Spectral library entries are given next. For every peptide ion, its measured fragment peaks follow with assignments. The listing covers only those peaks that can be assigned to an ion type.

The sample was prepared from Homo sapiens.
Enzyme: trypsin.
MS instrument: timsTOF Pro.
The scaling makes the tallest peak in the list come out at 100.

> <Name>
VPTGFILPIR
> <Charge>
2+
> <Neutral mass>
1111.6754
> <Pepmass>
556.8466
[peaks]
[270.1814,5%] = a3
[306.1450,7%] = internal TGF
[368.2310,7%] = y3-NH3
[374.2408,10%] = internal FIL
[385.2562,46%] = y3
[403.2008,10%] = internal PTGF
[474.2744,7%] = a5
[498.3082,4%] = y9-H2O++
[498.3400,41%] = y4
[502.2678,10%] = b5
[507.3131,56%] = y9++
[547.8372,9%] = precursor-H2O++
[587.3575,5%] = a6
[611.4229,66%] = y5
[615.3467,4%] = b6
[758.4919,36%] = y6
[815.5143,99%] = y7
[898.5461,7%] = y8-H2O
[916.5596,100%] = y8
[1013.6136,40%] = y9
Confidence: very high

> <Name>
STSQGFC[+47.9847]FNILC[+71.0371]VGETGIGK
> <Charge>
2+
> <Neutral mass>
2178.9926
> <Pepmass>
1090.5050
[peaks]
[317.2227,5%] = y3
[374.2410,22%] = y4
[386.1682,5%] = b4-H2O
[404.1797,9%] = b4
[461.2022,5%] = b5
[475.2898,28%] = y5
[580.2726,6%] = a6
[590.2616,16%] = b6-H2O
[591.2439,8%] = b6-NH3
[604.3291,10%] = y6
[608.2687,32%] = b6
[661.3498,100%] = y7
[759.2646,9%] = b7
[760.4178,35%] = y8
[878.3372,8%] = a8
[888.3254,6%] = b8-H2O
[906.3306,28%] = b8
[934.4646,86%] = y9
[1002.3627,3%] = b9-H2O
[1020.3719,8%] = b9
[1021.3766,11%] = b9 13C
[1047.5472,75%] = y10
[1081.9962,6%] = precursor-NH3++
[1105.4668,7%] = a10
[1133.4520,31%] = b10
[1134.4587,34%] = b10 13C
[1160.6233,4%] = y11
[1161.6349,5%] = y11 13C
[1162.6356,7%] = y11 13C2
[1228.5288,3%] = b11-H2O
[1229.5112,5%] = b11-NH3
[1246.5415,24%] = b11
[1274.6707,35%] = y12
[1420.5863,3%] = b12
[1572.7374,15%] = y14
Confidence: high

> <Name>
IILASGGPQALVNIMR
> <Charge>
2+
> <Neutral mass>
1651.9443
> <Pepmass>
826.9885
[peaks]
[227.1779,29%] = b2
[298.2146,18%] = internal ILA
[306.1614,24%] = y2
[340.2615,77%] = b3
[383.3003,16%] = a4
[411.2982,49%] = b4
[419.2452,15%] = y3
[470.3333,12%] = a5
[480.3183,14%] = b5-H2O
[498.3318,19%] = b5
[521.3004,23%] = y9++
[533.2873,83%] = y4
[537.3412,12%] = b6-H2O
[541.2997,35%] = y10-NH3++
[555.3481,16%] = b6
[612.3776,35%] = b7
[621.8360,12%] = y12++
[632.3555,68%] = y5
[657.3538,31%] = y13++
[657.8571,35%] = y13++ 13C
[705.3925,22%] = y14-NH3++
[713.8969,73%] = y14++
[745.4381,59%] = y6
[816.4780,59%] = y7
[818.4740,41%] = precursor-NH3++
[908.5215,22%] = b10
[1021.5999,16%] = b11
[1041.5845,100%] = y9
[1098.6088,70%] = y10
[1155.6299,98%] = y11
[1242.6613,99%] = y12
[1313.6946,57%] = y13
[1426.7786,38%] = y14
Confidence: very high